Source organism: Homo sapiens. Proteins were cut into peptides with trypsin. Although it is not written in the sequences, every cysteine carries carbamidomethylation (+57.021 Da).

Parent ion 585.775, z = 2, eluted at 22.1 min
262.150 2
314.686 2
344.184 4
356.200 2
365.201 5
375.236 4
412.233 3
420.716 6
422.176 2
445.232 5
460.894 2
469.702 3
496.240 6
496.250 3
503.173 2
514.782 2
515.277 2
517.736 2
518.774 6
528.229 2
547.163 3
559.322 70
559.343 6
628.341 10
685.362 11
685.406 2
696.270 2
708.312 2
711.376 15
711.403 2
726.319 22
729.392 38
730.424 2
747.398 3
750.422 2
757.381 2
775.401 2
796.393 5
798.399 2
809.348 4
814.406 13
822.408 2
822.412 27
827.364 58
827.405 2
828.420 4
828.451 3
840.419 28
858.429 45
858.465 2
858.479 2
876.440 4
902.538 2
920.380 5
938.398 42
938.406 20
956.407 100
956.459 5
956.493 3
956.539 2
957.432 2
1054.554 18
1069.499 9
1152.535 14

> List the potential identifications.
{"TIETS(ph)PSLSR": "almost certain, 99%"}

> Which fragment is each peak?
262.150 is y2, 344.184 is b3, 365.201 is y7-H3PO4++, 375.236 is y3, 445.232 is b4, 469.702 is y8-H2O++, 559.322 is y5, 628.341 is y6-H3PO4, 708.312 is y6-H2O, 726.319 is y6, 729.392 is y7-H3PO4, 809.348 is y7-H2O, 827.364 is y7, 858.429 is y8-H3PO4, 938.398 is y8-H2O, 956.407 is y8, 1069.499 is y9

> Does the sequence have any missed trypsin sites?
None were missed.